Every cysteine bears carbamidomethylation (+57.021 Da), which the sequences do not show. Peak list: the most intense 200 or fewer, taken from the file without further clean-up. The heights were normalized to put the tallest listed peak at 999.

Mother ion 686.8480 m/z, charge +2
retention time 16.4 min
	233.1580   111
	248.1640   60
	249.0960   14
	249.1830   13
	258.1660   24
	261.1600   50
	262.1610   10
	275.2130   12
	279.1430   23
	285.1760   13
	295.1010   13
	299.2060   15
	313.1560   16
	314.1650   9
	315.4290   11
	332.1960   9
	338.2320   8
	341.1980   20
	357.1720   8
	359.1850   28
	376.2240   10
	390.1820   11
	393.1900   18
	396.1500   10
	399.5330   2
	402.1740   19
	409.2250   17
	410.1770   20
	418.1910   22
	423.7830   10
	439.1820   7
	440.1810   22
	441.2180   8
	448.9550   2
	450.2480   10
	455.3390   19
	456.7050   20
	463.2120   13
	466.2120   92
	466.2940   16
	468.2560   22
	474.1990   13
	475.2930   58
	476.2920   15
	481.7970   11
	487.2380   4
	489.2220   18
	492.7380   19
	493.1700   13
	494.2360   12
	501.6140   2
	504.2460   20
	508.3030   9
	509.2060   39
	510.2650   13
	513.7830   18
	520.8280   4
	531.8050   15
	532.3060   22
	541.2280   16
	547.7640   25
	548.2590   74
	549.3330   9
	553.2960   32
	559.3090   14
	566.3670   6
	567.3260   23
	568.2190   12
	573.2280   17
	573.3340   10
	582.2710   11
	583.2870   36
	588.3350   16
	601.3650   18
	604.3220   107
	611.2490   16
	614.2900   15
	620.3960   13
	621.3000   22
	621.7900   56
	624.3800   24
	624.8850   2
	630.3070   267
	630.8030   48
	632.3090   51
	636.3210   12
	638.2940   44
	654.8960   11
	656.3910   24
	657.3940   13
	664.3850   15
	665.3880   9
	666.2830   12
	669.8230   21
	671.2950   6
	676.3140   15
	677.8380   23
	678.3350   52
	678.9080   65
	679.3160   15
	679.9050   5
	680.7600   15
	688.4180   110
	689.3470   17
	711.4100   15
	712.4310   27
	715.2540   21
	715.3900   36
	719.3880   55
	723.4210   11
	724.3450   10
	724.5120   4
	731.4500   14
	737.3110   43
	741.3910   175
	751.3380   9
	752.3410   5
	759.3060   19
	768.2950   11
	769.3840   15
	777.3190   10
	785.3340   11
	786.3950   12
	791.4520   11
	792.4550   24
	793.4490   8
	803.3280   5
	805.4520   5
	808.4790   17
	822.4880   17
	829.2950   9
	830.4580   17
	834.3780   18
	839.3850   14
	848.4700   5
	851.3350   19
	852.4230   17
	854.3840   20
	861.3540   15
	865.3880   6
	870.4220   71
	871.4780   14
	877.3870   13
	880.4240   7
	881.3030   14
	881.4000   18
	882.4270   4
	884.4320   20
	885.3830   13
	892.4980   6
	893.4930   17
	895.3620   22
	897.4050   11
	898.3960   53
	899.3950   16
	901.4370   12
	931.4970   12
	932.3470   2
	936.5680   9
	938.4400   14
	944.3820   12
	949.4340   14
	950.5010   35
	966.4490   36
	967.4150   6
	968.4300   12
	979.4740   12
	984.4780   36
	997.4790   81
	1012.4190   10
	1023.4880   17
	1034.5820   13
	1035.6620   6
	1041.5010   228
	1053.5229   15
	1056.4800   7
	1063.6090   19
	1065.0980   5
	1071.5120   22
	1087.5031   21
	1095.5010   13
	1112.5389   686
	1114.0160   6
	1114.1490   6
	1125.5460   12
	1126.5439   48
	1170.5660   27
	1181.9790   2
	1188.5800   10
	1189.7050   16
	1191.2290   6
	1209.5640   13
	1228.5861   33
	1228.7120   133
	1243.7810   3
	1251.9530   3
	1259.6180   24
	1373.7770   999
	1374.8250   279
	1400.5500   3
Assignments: {"1112.5389": "y10", "630.3070": "y11^2", "1041.5010": "y9", "741.3910": "y6", "604.3220": "y5", "997.4790": "b9", "548.2590": "y10-NH3^2", "870.4220": "y7", "248.1640": "y2", "475.2930": "y4", "621.7900": "y11-NH3^2", "898.3960": "b8", "678.3350": "parent-NH3^2", "632.3090": "b6", "261.1600": "b2", "630.8030": "y11^2 isotope", "966.4490": "y8-H2O", "984.4780": "y8", "547.7640": "y10-H2O^2", "1259.6180": "y11", "677.8380": "parent-H2O^2", "621.3000": "y11-H2O^2", "492.7380": "y8^2", "881.4000": "b8-NH3", "852.4230": "y7-H2O", "1023.4880": "y9-H2O", "899.3950": "b8 isotope", "614.2900": "b6-H2O", "476.2920": "y4 isotope", "1095.5010": "y10-NH3", "1209.5640": "b11-NH3", "979.4740": "b9-H2O", "494.2360": "HEVQ internal", "1125.5460": "b10", "390.1820": "FAGN internal", "376.2240": "y3", "262.1610": "b2 isotope", "396.1500": "EHE internal", "332.1960": "b3"}
Top hit: LFAGNEHEVQTK
Match confidence: firm, 99%
Modified residues: none; Chemical formula: C60H93N17O20; Intensity explained: 38%; Bonds covered: 10 of 11; Species: Flavobacterium johnsoniae; Measured neutral mass: 1371.681 Da; Order not fixed by the main ion series: T11-K12

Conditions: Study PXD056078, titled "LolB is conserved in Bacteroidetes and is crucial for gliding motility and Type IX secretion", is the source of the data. The sample derives from Flavobacterium johnsoniae. The digesting enzyme was trypsin. Measured on timsTOF Pro.